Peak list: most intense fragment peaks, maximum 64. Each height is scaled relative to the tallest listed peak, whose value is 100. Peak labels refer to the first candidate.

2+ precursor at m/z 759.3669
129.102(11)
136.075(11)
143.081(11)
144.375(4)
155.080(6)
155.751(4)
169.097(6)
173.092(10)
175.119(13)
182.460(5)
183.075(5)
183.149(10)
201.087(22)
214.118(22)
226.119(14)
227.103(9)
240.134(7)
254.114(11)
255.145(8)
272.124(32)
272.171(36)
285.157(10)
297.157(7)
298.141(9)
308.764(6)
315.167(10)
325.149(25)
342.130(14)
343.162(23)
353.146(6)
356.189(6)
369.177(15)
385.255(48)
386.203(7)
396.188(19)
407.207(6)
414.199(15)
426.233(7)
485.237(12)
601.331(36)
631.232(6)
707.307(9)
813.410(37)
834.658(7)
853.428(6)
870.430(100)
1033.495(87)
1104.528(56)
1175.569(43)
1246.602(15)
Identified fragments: y1 = 175.119 | y2 = 272.171 | y3 = 385.255 | y5 = 601.331 | y7 = 813.410 | y7 2+ = 407.207 | y8 = 870.430 | y9 = 1033.495 | y10 = 1104.528 | y11 = 1175.569 | y12 = 1246.602 | b2 = 201.087 | b3 = 272.124 | b4 = 343.162 | b5 = 414.199 | b6 = 485.237 | y2-NH3 = 255.145 | b2-H2O = 183.075 | b3-H2O = 254.114 | b4-H2O = 325.149 | b5-H2O = 396.188 | a2 = 173.092 | a4 = 315.167 | a5 = 386.203 | int AA = 143.081 | int GP = 155.080 | int AAA = 214.118 | int AAAA = 285.157 | immonium Y = 136.075
Assignment: EAAAAAYGPDTDIPR
Confidence: confident
Competing matches: none
Modifications: none | Formula: C65H100N18O24 | Theoretical neutral mass: 1516.7158 Da | Error: +2.3 ppm | Matched intensity: 81% | Bonds covered: 11 of 14 | Protein: Serine/threonine-protein kinase SCH9 (SCH9, P11792) | Neutral mass: 1516.719 Da

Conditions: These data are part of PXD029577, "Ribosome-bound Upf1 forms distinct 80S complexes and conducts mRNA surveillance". In terms of species, the sample is from Saccharomyces cerevisiae. RNase I-digested lysates; anti-FLAG immunopurification of ribosomes; sucrose cushion pelleting; short SDS-PAGE, in-gel trypsin digestion; nanoLC C18 reversed-phase, 60 min gradient; data-dependent HCD MS/MS on Orbitrap Fusion Lumos or Q Exactive. The sample: method: Orbitrap Fusion Lumos, C-terminal FLAG tag dataset. The protease here was trypsin.